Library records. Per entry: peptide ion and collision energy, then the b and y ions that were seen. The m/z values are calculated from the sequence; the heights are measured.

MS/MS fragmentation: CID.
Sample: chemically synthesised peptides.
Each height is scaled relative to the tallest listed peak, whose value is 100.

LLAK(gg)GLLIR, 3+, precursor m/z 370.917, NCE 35
175.119	2	y1
201.147	6	y3^2+
227.175	18	b2
257.689	2	y4^2+
270.679	8	b4^2+
286.200	1	y5^2+
288.203	19	y2
298.213	3	b3
299.190	2	b5^2+
355.732	17	b6^2+
401.287	38	y3
407.269	8	y6^2+
412.274	10	b7^2+
442.787	100	y7^2+
499.329	18	y8^2+
514.371	2	y4
540.350	3	b4
571.393	8	y5
597.372	6	b5
710.456	5	b6

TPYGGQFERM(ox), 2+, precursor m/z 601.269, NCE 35
199.108	9	b2
322.154	17	y2
362.171	18	b3
363.666	1	y5^2+
392.176	2	y6^2+
419.193	10	b4
451.197	17	y3
476.214	3	b5
502.219	74	y8^2+
518.746	28	b9^2+
550.745	100	y9^2+
726.324	11	y5
751.341	3	b7
783.345	30	y6
840.367	75	y7
880.384	9	b8
1003.430	40	y8
1036.485	6	b9

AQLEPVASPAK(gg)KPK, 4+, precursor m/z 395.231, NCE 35
200.103	4	b2
261.501	1	y6^3+
290.512	1	y7^3+
313.187	3	b3
314.191	7	y8^3+
379.564	27	y10^3+
435.264	9	y7^2+
442.230	8	b4
460.273	6	y12^3+
470.782	100	y8^2+
520.317	4	y9^2+
539.282	20	b5
568.843	7	y10^2+
638.351	3	b6

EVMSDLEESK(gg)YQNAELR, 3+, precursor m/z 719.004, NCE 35
229.118	2	b2
288.203	8	y2
365.696	3	y6^2+
417.246	11	y3
447.191	19	b4
488.283	15	y4
562.218	1	b5
568.296	17	y8^2+
602.326	37	y5
611.812	30	y9^2+
631.782	3	b10^2+
675.302	2	b6
676.334	30	y10^2+
730.384	21	y6
740.855	39	y11^2+
777.343	2	b12^2+
797.397	38	y12^2+
804.344	2	b7
834.365	2	b13^2+
854.910	48	y13^2+
869.883	1	b14^2+
893.448	21	y7
898.427	100	y14^2+
933.387	1	b8
934.404	1	b15^2+
963.947	45	y15^2+
1020.419	1	b9

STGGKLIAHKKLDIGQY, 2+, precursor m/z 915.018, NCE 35
310.140	1	y2
367.161	2	y3
431.225	6	b5
480.245	7	y4
544.309	12	b6
595.272	3	y5
617.885	4	b12^2+
657.393	18	b7
675.399	17	b13^2+
708.356	5	y6
728.430	15	b8
731.941	69	b14^2+
760.451	14	b15^2+
763.956	4	y13^2+
792.467	12	y14^2+
820.978	12	y15^2+
824.481	100	b16^2+
836.451	24	y7
865.489	25	b9
871.502	2	y16^2+
964.546	17	y8
993.584	22	b10
1101.605	23	y9
1121.679	12	b11
1172.642	34	y10
1234.763	14	b12
1285.726	15	y11
1349.790	36	b13
1398.810	10	y12
1462.874	5	b14
1519.896	4	b15

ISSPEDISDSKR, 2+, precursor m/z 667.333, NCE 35
390.246	11	y3
410.712	4	y7^2+
475.233	3	y8^2+
505.273	5	y4
514.251	4	b5
523.759	100	y9^2+
567.275	95	y10^2+
592.305	23	y5
610.791	37	y11^2+
629.278	8	b6
705.389	20	y6
742.362	2	b7
820.416	17	y7
944.421	4	b9
949.458	5	y8
1046.511	26	y9
1133.543	7	y10
1159.548	1	b11
1220.575	2	y11

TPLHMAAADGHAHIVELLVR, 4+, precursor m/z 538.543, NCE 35
175.119	8	y1
199.108	8	b2
225.129	4	b4^2+
250.681	2	y4^2+
274.187	14	y2
312.192	10	b3
326.168	12	b6^2+
326.875	4	y8^3+
350.554	4	y9^3+
361.686	6	b7^2+
364.737	6	y6^2+
387.271	24	y3
391.854	8	b12^3+
396.240	10	y10^3+
397.205	6	b8^2+
415.247	29	y11^3+
421.279	8	y7^2+
437.540	12	b13^3+
449.251	16	b4
453.589	39	y12^3+
454.718	18	b9^2+
475.235	29	b14^3+
477.269	22	y13^3+
483.229	10	b10^2+
489.808	43	y8^2+
500.355	43	y4
500.948	29	y14^3+
508.258	63	b15^3+
524.627	43	y15^3+
525.327	35	y9^2+
551.759	39	b11^2+
568.307	18	y16^3+
580.291	10	b5
587.277	4	b12^2+
588.966	25	b17^3+
593.856	12	y10^2+
613.993	59	y17^3+
622.367	31	y11^2+
626.661	10	b18^3+
629.398	100	y5
651.328	12	b6
651.688	71	y18^3+
655.807	49	b13^2+
659.684	14	b19^3+
679.881	53	y12^2+
684.039	59	y19^3+
712.349	86	b14^2+
715.399	37	y13^2+
722.365	25	b7
728.466	33	y6
750.918	53	y14^2+
761.883	12	b15^2+
786.436	8	y15^2+
793.403	4	b8
826.404	16	b16^2+
841.551	10	y7
851.956	6	y16^2+
882.946	6	b17^2+
908.429	10	b9
939.488	10	b18^2+
978.609	4	y8